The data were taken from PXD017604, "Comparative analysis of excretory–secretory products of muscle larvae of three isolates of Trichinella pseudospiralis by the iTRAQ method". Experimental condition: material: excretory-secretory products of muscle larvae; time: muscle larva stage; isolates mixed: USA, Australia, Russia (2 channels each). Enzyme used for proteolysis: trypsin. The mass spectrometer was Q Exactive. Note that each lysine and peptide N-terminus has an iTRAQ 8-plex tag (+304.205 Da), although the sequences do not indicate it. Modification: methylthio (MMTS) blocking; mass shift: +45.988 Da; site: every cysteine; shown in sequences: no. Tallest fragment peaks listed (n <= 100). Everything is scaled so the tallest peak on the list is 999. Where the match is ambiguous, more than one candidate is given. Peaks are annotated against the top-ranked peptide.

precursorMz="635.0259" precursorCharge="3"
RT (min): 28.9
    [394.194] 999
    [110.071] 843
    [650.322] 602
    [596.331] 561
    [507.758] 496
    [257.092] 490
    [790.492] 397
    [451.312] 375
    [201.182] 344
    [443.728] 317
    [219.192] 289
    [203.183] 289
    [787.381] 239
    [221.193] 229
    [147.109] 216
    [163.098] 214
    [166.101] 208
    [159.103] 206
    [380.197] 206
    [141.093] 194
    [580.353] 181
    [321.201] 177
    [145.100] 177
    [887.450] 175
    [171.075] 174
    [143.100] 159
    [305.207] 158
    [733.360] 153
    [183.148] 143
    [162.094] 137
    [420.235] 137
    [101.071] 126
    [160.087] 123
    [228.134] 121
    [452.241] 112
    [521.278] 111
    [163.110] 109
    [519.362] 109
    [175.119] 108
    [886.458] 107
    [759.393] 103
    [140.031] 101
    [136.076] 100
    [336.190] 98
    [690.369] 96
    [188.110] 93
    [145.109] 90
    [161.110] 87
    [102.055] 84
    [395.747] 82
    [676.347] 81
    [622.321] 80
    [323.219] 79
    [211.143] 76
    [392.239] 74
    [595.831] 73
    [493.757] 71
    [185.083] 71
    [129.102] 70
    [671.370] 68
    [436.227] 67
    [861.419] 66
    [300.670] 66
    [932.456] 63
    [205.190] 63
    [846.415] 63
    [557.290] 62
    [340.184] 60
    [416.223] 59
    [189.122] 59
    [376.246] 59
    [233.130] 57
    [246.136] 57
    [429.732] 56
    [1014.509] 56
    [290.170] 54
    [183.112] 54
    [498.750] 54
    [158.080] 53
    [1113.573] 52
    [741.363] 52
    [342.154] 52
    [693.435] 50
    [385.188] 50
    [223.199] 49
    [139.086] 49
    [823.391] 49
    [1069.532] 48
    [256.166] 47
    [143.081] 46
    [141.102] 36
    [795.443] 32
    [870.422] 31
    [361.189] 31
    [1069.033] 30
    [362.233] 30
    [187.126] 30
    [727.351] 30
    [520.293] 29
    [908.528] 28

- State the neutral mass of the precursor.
  Subtract 1.00728 from the m/z and multiply the result by 3: 1902.056 Da.

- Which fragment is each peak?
  b4++ at 394.19, immonium H at 110.07, b3 at 650.32, b6++ at 507.76, y4 at 790.49, y1 at 451.31, b5++ at 443.73, b4 at 787.38, y2 at 580.35, intact tag at 305.21, immonium Q at 101.07, b2 at 521.28, b5 at 886.46, immonium E at 102.06, y4++ at 395.75, a3 at 622.32, b1 at 392.24, b7++ at 557.29, internal PLE at 340.18, b6 at 1014.51, b6-H2O++ at 498.75, b7 at 1113.57, y3 at 693.44, b4-H2O++ at 385.19

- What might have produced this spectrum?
  1. SEEHVQVPLEK 0.99

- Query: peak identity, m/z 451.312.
  The signal at m/z 451.312 corresponds to y1, namely the last residue (K), charge 1+.

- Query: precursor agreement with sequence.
  That is an error of -5.9 ppm, since the calculated m/z is 635.0297.